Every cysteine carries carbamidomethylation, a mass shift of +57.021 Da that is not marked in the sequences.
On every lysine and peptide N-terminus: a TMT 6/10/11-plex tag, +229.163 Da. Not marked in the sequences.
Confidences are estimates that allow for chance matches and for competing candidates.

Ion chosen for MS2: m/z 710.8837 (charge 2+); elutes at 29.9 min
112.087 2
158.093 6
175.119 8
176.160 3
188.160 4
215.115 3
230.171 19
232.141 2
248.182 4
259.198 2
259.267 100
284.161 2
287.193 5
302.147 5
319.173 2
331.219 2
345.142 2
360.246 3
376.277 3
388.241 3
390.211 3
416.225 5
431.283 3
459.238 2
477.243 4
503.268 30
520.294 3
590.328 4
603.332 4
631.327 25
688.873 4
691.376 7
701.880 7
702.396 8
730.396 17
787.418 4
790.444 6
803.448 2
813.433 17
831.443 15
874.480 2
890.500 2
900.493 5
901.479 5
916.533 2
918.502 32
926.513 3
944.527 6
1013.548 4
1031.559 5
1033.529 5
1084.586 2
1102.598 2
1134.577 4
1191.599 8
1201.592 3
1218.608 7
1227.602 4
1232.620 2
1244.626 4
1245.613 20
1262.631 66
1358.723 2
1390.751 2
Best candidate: GTDQVTLSASGR
Confidence in the match: 0.99
Modifications: only the fixed ones; Theoretical neutral mass: 1419.7521 Da; Mass error: +0.6 ppm; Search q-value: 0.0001; Protein's organism: Bacillus subtilis; Measured neutral mass: 1419.753 Da
Peak annotations: Imm-R-NH3 (112.087), y1-NH3 (158.093), y1 (175.119), y2-NH3 (215.115), cleaved tag (230.171), y2 (232.141), a1 (259.198), b1 (287.193), y3-NH3 (302.147), y3 (319.173), internal-TDQ (345.142), a2 (360.246), b2 (388.241), y4 (390.211), y5 (477.243), b3 (503.268), y6 (590.328), a4 (603.332), b4 (631.327), y7 (691.376), p-H2O++ (701.880), a5 (702.396), b5 (730.396), y8 (790.444), a6 (803.448), b6-H2O (813.433), b6 (831.443), y9-H2O (900.493), y9-NH3 (901.479), a7 (916.533), y9 (918.502), b7-H2O (926.513), b7 (944.527), b8-H2O (1013.548), b8 (1031.559), y10 (1033.529), b9-H2O (1084.586), b9 (1102.598), y11 (1134.577)

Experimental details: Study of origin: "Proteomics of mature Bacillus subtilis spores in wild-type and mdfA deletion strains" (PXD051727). The sample comes from Bacillus subtilis PY79. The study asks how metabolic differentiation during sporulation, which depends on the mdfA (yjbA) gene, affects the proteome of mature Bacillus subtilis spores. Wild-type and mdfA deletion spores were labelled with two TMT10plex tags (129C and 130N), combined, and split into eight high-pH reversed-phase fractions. The sample: strain: PY79; material: mature spores; extract: high pH reversed-phase peptide fraction; fraction: 3. Enzymatic digestion was performed using trypsin. The instrument in this experiment was Orbitrap Fusion.